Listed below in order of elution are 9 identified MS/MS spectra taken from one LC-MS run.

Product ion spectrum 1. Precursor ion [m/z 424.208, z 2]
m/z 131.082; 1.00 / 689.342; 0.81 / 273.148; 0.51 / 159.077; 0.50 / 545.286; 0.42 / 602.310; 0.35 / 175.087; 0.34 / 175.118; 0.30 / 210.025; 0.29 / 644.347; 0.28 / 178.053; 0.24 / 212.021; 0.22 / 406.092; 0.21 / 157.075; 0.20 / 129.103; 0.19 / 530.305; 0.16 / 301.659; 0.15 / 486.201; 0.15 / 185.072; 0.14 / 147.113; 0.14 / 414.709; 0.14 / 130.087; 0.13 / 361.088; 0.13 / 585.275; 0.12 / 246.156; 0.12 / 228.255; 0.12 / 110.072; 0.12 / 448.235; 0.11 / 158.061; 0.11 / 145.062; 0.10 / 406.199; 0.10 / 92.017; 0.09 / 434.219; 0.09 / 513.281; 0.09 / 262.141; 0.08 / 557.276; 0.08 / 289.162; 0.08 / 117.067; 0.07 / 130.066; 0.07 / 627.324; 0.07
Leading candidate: SASGPC(+57.02)LR
Confidence: 99%
Mods: carbamidomethylation on C6
Fragment ions: 175.118 (y1); 448.235 (y3); 545.286 (y4); 273.148 (y4 2+); 602.310 (y5); 301.659 (y5 2+); 689.342 (y6); 159.077 (b2); 131.082 (a2); 117.067 (int(SG-CO)); 145.062 (int(SG))

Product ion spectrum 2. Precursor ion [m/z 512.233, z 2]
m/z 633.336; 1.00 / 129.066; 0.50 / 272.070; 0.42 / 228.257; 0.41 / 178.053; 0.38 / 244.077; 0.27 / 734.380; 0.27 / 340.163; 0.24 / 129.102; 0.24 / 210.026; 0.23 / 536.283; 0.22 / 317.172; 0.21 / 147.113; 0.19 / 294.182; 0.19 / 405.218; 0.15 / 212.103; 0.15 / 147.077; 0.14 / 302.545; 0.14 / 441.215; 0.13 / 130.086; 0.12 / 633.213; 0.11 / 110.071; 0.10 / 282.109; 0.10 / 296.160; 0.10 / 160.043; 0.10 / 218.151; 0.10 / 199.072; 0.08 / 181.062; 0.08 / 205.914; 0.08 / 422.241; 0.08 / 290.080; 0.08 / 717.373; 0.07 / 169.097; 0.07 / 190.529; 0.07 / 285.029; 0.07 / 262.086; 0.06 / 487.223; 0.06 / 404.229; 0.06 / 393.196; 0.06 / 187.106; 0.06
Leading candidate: EC(+57.02)TPNQFK
Confidence: 99%
Mods: carbamidomethylation on C2
Fragment ions: 147.113 (y1); 294.182 (y2); 422.241 (y3); 536.283 (y4); 633.336 (y5); 317.172 (y5 2+); 734.380 (y6); 290.080 (b2); 129.102 (y1-H2O); 130.086 (y1-NH3); 404.229 (y3-H2O); 405.218 (y3-NH3); 272.070 (b2-H2O); 262.086 (a2); 212.103 (int(PN)); 340.163 (int(PNQ))

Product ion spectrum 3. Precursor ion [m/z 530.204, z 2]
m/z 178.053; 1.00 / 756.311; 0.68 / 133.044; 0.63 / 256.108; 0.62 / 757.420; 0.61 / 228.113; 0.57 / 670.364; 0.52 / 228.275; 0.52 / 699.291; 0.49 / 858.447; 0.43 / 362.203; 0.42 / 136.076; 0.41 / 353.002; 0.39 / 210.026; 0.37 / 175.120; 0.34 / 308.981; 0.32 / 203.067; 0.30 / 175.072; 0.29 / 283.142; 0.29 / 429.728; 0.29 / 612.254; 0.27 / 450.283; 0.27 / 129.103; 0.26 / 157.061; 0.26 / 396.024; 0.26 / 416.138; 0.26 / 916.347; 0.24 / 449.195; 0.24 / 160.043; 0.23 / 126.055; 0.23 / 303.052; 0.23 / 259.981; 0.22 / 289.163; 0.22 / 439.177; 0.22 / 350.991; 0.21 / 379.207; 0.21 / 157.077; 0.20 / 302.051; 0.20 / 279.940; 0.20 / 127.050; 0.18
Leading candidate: (+42.01)-TC(+57.02)GSYC(+57.02)GGR
Confidence: 99%
Mods: acetylation on the N-terminus, carbamidomethylation on C2 and carbamidomethylation on C6
Fragment ions: 175.120 (y1); 289.163 (y3); 449.195 (y4); 612.254 (y5); 699.291 (y6); 756.311 (y7); 916.347 (y8); 133.044 (imm(C(cam))); 136.076 (imm(Y))

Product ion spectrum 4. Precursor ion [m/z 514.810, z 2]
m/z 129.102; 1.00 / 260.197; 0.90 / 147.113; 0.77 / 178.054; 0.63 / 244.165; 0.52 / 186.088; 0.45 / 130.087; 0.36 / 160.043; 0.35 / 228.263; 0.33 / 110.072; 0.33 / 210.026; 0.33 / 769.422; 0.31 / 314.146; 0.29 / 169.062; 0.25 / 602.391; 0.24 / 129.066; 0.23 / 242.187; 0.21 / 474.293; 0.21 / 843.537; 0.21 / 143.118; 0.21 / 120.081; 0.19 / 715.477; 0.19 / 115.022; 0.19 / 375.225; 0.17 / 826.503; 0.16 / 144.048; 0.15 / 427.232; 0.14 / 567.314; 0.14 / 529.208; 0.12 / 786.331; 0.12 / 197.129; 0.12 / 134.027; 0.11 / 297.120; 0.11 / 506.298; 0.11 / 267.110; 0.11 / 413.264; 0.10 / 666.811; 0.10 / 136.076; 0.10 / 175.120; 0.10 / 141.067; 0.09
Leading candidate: GQQLKVDLK
Confidence: 99%
Mods: none
Fragment ions: 147.113 (y1); 260.197 (y2); 375.225 (y3); 474.293 (y4); 602.391 (y5); 715.477 (y6); 843.537 (y7); 186.088 (b2); 314.146 (b3); 427.232 (b4); 769.422 (b7); 129.102 (y1-H2O); 130.087 (y1-NH3); 242.187 (y2-H2O); 826.503 (y7-NH3); 413.264 (y7-H2O 2+); 169.062 (b2-NH3); 297.120 (b3-NH3); 506.298 (p-NH3 2+)

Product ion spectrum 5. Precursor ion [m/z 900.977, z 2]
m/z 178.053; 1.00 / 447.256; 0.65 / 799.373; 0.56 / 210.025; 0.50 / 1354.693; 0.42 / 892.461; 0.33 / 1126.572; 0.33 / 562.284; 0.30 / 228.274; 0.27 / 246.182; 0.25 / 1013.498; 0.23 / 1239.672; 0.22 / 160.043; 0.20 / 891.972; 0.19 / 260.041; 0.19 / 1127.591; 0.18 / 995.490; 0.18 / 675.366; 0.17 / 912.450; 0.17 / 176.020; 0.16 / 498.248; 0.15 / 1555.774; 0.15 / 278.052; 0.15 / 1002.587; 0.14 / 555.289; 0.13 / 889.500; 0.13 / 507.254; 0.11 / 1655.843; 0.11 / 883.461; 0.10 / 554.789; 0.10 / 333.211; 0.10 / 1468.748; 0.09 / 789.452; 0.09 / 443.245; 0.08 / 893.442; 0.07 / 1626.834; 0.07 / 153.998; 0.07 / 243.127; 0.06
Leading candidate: AVRDNGADITLIDGGSVK
Confidence: 90%
Mods: none
Fragment ions: 246.182 (y2); 333.211 (y3); 447.256 (y5); 562.284 (y6); 675.366 (y7); 889.500 (y9); 1002.587 (y10); 799.373 (b8); 912.450 (b9); 1013.498 (b10); 507.254 (b10 2+); 1126.572 (b11); 1239.672 (b12); 1354.693 (b13); 1468.748 (b15); 1555.774 (b16); 995.490 (b10-H2O); 498.248 (b10-H2O 2+); 554.789 (b11-H2O 2+); 555.289 (b11-NH3 2+); 891.972 (p-H2O 2+); 892.461 (p-NH3 2+)

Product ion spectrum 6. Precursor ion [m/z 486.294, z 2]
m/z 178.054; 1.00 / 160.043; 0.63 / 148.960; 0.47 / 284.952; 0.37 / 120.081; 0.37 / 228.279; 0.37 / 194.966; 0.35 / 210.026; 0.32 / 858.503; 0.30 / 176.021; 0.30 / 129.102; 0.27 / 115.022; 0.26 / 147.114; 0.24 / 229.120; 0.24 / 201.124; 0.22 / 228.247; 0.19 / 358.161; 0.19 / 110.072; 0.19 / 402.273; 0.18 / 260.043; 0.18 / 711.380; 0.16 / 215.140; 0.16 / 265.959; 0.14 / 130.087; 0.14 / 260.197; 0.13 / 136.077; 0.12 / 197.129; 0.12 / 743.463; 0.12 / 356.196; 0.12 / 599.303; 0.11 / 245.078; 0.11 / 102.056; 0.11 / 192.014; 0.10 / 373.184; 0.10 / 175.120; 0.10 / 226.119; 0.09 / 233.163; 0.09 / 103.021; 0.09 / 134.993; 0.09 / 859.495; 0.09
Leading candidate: IDELVAAIK
Confidence: 99%
Mods: none
Fragment ions: 147.114 (y1); 260.197 (y2); 402.273 (y4); 743.463 (y7); 858.503 (y8); 229.120 (b2); 358.161 (b3); 129.102 (y1-H2O); 130.087 (y1-NH3); 201.124 (a2); 102.056 (imm(E))

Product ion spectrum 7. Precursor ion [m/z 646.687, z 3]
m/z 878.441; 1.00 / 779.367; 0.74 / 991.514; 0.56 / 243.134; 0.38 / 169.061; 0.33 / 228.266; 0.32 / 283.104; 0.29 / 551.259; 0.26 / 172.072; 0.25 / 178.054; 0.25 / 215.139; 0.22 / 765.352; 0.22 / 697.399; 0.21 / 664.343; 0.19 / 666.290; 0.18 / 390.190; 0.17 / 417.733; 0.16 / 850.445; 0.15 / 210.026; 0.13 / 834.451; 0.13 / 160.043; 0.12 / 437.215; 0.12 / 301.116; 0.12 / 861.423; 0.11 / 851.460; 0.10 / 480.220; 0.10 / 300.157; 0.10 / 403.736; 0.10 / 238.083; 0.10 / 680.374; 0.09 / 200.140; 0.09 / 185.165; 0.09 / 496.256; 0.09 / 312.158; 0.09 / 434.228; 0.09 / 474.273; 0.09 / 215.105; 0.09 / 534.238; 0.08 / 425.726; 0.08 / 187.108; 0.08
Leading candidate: KNNVQIHLPVDFVTADK
Confidence: 90%
Mods: none
Fragment ions: 434.228 (y4); 680.374 (y6); 991.514 (y9); 496.256 (y9 2+); 697.399 (b6); 834.451 (b7); 417.733 (b7 2+); 474.273 (b8 2+)

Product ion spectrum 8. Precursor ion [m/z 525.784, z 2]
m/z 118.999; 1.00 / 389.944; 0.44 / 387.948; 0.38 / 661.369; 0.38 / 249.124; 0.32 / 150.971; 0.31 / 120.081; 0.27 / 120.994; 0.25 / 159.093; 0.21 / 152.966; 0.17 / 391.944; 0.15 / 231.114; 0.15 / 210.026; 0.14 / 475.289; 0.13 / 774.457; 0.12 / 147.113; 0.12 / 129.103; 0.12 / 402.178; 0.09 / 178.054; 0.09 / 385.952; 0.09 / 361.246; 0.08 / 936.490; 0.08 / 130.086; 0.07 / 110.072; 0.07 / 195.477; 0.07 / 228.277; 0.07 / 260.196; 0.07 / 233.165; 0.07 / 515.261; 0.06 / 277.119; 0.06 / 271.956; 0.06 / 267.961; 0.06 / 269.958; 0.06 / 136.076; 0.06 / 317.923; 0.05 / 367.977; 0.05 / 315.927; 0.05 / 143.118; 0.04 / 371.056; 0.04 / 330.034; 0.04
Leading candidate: EFIWNTLK
Confidence: 99%
Mods: none
Fragment ions: 147.113 (y1); 260.196 (y2); 361.246 (y3); 475.289 (y4); 661.369 (y5); 774.457 (y6); 277.119 (b2); 129.103 (y1-H2O); 130.086 (y1-NH3); 249.124 (a2); 402.178 (int(WNT)); 515.261 (int(IWNT)); 120.081 (imm(F)); 159.093 (imm(W))

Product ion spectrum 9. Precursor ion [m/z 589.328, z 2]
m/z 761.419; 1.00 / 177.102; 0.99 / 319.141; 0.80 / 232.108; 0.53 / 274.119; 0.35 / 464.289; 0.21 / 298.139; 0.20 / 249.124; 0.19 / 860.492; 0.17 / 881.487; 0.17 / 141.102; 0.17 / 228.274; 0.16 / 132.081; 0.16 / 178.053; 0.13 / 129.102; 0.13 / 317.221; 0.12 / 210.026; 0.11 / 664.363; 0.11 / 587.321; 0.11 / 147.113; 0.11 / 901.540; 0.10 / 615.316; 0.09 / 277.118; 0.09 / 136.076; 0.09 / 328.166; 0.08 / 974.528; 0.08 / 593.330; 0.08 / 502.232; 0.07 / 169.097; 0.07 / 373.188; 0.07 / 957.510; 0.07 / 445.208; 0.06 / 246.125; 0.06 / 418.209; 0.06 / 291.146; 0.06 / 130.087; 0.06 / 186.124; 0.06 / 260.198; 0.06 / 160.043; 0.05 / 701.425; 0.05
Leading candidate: FESLVNDLIK
Confidence: 90%
Mods: none
Fragment ions: 147.113 (y1); 260.198 (y2); 701.425 (y6); 901.540 (y8); 277.118 (b2); 129.102 (y1-H2O); 130.087 (y1-NH3); 249.124 (a2)

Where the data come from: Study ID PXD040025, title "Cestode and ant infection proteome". This one is from Temnothorax nylanderi. Haemolymph in ammonium bicarbonate, reduced (DTT), alkylated (iodoacetamide), LysC/trypsin digested, C18 StageTip; nanoLC 50 cm C18, 90 min gradient, Orbitrap Exploris 480 Top20 DDA with HCD. Cleavage enzyme: trypsin. Fragmentation method: HCD.